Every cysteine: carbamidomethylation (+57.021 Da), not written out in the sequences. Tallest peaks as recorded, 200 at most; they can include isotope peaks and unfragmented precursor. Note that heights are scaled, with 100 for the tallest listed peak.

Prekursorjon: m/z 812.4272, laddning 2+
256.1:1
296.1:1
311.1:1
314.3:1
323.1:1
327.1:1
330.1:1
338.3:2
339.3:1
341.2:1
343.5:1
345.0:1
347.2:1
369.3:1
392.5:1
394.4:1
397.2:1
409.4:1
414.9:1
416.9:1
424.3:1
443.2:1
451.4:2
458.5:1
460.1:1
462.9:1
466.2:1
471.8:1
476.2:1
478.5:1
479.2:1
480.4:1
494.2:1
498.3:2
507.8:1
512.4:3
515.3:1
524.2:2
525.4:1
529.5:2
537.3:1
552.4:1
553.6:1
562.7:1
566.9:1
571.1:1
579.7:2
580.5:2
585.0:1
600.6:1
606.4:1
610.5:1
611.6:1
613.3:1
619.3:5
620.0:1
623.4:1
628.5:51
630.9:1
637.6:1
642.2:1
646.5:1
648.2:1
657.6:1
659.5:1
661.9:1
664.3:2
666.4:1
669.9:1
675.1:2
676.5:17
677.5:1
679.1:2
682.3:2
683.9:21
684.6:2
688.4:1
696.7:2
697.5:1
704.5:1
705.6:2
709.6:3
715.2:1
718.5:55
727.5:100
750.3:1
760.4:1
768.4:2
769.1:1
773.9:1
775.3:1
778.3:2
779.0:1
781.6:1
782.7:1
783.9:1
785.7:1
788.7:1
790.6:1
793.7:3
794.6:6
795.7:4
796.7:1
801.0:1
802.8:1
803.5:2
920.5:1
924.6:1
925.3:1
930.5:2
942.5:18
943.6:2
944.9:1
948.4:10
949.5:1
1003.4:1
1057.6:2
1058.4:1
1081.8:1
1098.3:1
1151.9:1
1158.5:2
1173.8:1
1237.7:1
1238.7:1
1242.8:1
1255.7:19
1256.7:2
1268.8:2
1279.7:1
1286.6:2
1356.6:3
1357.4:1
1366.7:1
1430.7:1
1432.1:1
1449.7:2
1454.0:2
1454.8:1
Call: GLPTPTDEHPKIYR, probability 99%
Elemental formula: C73H114N20O22; Share of listed intensity explained: 69%; Backbone bonds with an ion: 9 of 13; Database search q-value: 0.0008; Protein: Large ribosomal subunit protein eL20 (RPL18A, Q943F3); Organism: Oryza sativa; Neutral mass: 1622.840 Da
Fragment ions:
m/z 338.3: y2
m/z 451.4: y3
m/z 676.5: y5
m/z 942.5: y7
m/z 1057.6: y8
m/z 1255.7: y10
m/z 628.5: y10^2+
m/z 1356.6: y11
m/z 727.5: y12^2+
m/z 948.4: b9
m/z 1449.7: b13
m/z 619.3: y10-H2O^2+
m/z 718.5: y12-H2O^2+
m/z 930.5: b9-H2O
m/z 677.5: y5 13C
m/z 943.6: y7 13C
m/z 949.5: b9 13C
m/z 1058.4: y8 13C
m/z 1256.7: y10 13C
m/z 1357.4: y11 13C

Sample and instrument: The sample is from Oryza sativa. Sample details: material: undifferentiated cultured cells; extract: tryptic digest. Digestion protease: trypsin. Analysis was carried out on LTQ Orbitrap. Fragment tolerance: 0.5 m/z.